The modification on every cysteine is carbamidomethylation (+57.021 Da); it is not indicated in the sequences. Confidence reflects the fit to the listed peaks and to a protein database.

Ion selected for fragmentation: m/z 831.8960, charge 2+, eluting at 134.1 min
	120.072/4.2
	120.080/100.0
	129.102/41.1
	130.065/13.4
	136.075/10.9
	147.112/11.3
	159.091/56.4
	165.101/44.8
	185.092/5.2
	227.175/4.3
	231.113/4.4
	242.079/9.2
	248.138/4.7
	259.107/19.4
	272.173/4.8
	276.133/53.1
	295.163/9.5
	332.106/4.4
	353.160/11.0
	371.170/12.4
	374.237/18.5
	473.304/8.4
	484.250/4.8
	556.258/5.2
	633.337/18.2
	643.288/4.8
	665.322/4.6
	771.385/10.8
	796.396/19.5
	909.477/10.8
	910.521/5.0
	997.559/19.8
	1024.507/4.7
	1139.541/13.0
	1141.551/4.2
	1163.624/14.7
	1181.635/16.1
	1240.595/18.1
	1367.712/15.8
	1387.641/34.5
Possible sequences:
  FQFTDDLYCVNLK	0.99
Elemental formula: C76H111N17O23S
Calculated monoisotopic mass: 1661.7759 Da
Error: +0.9 ppm
Intensity explained: 58%
Precursor neutral mass: 1661.777 Da
Stretches of unproven order: F1-Q2, N11-L12
Annotation:
120.08 → immonium F
129.10 → y1-H2O
136.08 → immonium Y
147.11 → y1
248.14 → a2
259.11 → b2-NH3
276.13 → b2
332.11 → int(TDD)
374.24 → y3
473.30 → y4
633.34 → y5
796.40 → y6
909.48 → y7
1024.51 → y8
1139.54 → y9
1240.60 → y10
1387.64 → y11

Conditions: The protease used was trypsin. Measured on Q Exactive Plus.